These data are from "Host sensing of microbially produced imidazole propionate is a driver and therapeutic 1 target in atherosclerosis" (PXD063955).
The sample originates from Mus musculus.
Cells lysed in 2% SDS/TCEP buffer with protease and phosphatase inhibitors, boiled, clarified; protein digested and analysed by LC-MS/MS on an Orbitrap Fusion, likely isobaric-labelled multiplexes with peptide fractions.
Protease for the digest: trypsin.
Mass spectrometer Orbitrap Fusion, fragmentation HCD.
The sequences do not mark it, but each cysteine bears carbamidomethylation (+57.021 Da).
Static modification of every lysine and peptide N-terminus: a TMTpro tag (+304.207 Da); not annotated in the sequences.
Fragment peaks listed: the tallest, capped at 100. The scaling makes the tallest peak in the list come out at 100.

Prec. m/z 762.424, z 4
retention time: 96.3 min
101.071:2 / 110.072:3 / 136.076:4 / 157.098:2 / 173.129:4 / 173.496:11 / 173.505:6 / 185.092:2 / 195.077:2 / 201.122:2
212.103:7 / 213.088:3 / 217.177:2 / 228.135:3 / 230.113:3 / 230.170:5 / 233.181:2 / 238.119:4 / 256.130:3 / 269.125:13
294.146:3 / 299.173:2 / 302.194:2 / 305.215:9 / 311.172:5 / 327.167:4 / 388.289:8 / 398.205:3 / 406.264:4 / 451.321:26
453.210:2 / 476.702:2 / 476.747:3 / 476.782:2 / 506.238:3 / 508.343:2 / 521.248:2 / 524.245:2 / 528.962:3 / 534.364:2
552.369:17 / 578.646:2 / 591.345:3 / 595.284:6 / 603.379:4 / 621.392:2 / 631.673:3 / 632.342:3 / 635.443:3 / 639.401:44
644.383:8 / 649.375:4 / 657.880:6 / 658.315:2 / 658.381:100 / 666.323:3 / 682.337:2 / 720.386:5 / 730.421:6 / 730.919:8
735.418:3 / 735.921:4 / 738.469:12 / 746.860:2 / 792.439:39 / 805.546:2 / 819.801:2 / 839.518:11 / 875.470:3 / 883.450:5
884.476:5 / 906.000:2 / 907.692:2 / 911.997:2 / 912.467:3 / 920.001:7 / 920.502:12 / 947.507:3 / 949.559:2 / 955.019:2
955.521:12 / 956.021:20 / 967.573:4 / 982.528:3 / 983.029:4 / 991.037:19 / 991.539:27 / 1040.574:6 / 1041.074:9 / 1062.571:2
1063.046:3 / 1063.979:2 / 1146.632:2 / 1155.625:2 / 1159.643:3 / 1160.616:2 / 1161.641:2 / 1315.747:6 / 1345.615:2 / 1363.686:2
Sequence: TGQEYKPGNPSAAAVQTVSTK
How sure: 90%
Close rivals: none in contention
Modified residues: only the fixed ones | Bonds covered: 17 of 20 | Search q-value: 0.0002 | Protein: Bifunctional glutamate/proline--tRNA ligase (Eprs1, Q8CGC7) | Protein positions: 795-815 | Neutral mass: 3045.667 Da | Residues the ladder does not order: G2-Q3, P7-G8, P10-S11
Fragment annotation:
101.071: Imm-Q
136.076: Imm-Y
157.098: int. PS-CO
173.129: int. TV-CO
185.092: int. PS
201.122: int. TV
212.103: int. NP
228.135: int. VQ
230.113: int. QT
238.119: int. PSA-H2O
256.130: int. PSA
269.125: int. PGN
299.173: int. AVQ
305.215: cleaved tag
327.167: int. PSAA
398.205: int. PSAAA
406.264: b1
451.321: y1
453.210: int. PGNPS
524.245: int. PGNPSA
534.364: y2-H2O
552.369: y2
591.345: b3
621.392: y3-H2O
639.401: y3
649.375: b6-H2O++
658.381: b6++
720.386: b4
735.418: b8++
735.921: b8++ 13C
738.469: y4
792.439: b9++
839.518: y5
875.470: b11-H2O++
883.450: b5
884.476: b11++
920.001: b12++
920.502: b12++ 13C
949.559: y6-H2O
955.521: b13++
956.021: b13++ 13C
967.573: y6
982.528: b14-NH3++
983.029: b14-NH3++ 13C
991.037: b14++
991.539: b14++ 13C
1040.574: b15++
1041.074: b15++ 13C
1315.747: b6